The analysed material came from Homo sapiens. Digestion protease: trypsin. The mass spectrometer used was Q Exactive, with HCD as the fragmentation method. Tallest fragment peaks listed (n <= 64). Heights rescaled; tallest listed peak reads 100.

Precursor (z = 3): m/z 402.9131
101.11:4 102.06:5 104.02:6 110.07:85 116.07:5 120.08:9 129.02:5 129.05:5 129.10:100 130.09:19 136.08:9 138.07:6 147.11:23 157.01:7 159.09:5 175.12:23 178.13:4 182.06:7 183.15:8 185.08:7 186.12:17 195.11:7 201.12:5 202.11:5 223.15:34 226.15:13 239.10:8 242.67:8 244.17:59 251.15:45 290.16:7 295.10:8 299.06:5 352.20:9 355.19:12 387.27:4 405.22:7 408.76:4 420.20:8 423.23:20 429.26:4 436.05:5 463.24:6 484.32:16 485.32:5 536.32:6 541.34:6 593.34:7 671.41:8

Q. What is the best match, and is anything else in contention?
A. {"HLTALGKLEPK": "secure"}

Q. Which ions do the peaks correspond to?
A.
101.11: Imm-K
102.06: Imm-E
110.07: Imm-H
129.10: y1-H2O
130.09: y1-NH3
147.11: y1
186.12: internal GK
223.15: a2
226.15: y2-H2O
244.17: y2
251.15: b2
352.20: b3
355.19: y3-H2O
405.22: b4-H2O
408.76: b8-H2O 2+
423.23: b4
536.32: b5
593.34: b6
671.41: y6

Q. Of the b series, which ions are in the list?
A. b2, b3, b4, b5 and b6.

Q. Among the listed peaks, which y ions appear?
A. y1, y2 and y6.

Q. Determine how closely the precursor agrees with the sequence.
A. Computed m/z 402.9117, giving +3.5 ppm error.